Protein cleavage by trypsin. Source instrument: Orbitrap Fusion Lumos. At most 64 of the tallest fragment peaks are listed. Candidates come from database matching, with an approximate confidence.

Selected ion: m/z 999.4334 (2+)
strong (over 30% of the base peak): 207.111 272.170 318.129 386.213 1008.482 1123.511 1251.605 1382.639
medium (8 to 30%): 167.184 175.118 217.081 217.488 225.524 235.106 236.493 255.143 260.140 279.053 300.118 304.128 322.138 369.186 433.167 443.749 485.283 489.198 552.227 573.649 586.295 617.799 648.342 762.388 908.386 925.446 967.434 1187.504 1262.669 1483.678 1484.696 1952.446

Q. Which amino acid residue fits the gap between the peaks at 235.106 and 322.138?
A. The residue mass of serine (S) is 87.032, which matches the gap of 87.032.

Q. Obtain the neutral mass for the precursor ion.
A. With 1.00728 as the proton mass, (m/z − 1.00728) × 2 = 1996.852 Da.

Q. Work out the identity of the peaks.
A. 175.12 = y1, 272.17 = y2, 386.21 = y3, 485.28 = y4, 648.34 = y5, 762.39 = y6, 925.45 = y7, 1187.50 = y9, 235.11 = b2, 322.14 = b3, 552.23 = b5, 255.14 = y2-NH3, 369.19 = y3-NH3, 1008.48 = y8-CH4SO, 1123.51 = y9-CH4SO, 1251.61 = y10-CH4SO, 1382.64 = y11-CH4SO, 304.13 = b3-H2O, 433.17 = b4-H2O, 207.11 = a2, 967.43 = precursor-CH4SO 2+, 217.08 = internal-SE, 260.14 = internal-MK, 300.12 = internal-SET-H2O, 318.13 = internal-SET

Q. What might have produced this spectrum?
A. SFSETMKDM(ox)YNYVNPR
Chance of being right: 0.98

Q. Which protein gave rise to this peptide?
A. Ribonucleoside-diphosphate reductase (Fjoh_0521, A5FMM0), residues 92 to 107.

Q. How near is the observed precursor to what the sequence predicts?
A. Theory gives m/z 999.4402; the error is then -6.8 ppm.

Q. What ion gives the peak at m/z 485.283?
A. The ion at m/z 485.283 is y4, corresponding to the last 4 residues (VNPR), charge 1+.